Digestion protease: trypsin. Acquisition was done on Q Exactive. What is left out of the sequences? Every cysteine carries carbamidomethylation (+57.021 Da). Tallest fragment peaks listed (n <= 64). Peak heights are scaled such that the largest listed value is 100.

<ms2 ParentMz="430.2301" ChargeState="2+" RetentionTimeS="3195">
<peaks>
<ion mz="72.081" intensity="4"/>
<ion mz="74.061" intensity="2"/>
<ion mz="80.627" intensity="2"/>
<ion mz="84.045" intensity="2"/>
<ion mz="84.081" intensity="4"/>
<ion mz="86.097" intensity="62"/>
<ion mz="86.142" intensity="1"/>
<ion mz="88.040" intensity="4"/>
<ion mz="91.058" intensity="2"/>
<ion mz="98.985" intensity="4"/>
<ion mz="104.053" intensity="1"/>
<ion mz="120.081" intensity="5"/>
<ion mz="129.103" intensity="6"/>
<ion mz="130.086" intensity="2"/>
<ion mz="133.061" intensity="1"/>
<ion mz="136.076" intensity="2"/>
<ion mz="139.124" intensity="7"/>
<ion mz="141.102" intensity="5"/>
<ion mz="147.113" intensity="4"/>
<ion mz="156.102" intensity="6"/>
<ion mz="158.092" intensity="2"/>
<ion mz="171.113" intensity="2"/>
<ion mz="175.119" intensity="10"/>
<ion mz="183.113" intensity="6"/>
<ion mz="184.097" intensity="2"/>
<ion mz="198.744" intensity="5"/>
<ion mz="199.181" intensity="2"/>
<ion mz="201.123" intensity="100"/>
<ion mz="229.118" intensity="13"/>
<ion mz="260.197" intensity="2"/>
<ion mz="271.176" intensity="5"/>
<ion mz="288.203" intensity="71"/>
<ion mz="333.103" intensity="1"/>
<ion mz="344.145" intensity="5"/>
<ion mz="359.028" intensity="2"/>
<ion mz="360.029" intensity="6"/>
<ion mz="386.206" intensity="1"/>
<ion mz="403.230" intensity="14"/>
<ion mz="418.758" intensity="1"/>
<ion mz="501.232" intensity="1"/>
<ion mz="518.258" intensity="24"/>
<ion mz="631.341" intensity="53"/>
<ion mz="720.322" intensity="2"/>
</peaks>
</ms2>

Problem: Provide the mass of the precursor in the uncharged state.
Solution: First m/z − 1.00728, then × 2: 858.446 Da.

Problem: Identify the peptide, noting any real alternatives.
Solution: DIIDDLR
How sure: secure
Other candidates: none in contention

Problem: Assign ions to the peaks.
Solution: 175.119 y1, 288.203 y2, 403.230 y3, 518.258 y4, 631.341 y5, 229.118 b2, 158.092 y1-NH3, 271.176 y2-NH3, 386.206 y3-NH3, 501.232 y4-NH3, 88.040 a1, 201.123 a2, 344.145 internal-IDD, 86.097 immonium L/I